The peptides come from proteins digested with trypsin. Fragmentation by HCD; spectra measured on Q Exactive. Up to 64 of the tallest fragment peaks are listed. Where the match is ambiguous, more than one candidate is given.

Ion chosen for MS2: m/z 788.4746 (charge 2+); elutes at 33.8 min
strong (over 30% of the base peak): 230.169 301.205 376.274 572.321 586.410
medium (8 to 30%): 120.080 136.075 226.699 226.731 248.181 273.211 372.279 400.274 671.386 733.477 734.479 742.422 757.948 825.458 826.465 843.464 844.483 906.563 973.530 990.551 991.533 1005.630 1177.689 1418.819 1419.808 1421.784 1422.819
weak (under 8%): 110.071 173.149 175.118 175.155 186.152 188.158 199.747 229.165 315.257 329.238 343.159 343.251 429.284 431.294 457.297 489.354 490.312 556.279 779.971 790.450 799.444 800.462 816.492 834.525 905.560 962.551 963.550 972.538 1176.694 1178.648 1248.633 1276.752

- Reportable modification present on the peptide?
  Yes, it is modified: a TMT 6/10/11-plex tag on the N-terminus and a TMT 6/10/11-plex tag on K11.

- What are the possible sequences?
  (+229.16)-AVGDVATFPLK(+229.16)
Certainty: 0.99
Competing matches: none

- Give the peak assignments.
    120.08 F immonium
  230.17 intact tag
  273.21 a(1)
  301.21 b(1)
  343.16 GDVA internal
  372.28 a(2)
  376.27 y(1)
  400.27 b(2)
  457.30 b(3)
  489.35 y(2)
  572.32 b(4)
  586.41 y(3)
  671.39 b(5)
  733.48 y(4)
  742.42 b(6)
  825.46 b(7)-H2O
  834.53 y(5)
  843.46 b(7)
  905.56 y(6)
  962.55 a(8)
  972.54 b(8)-H2O
  990.55 b(8)

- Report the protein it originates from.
  Monodehydroascorbate reductase 1, peroxisomal (MDAR1, Q9LFA3), residues 294 to 304.

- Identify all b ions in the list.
  b1, b2, b3, b4, b5, b6, b7 and b8.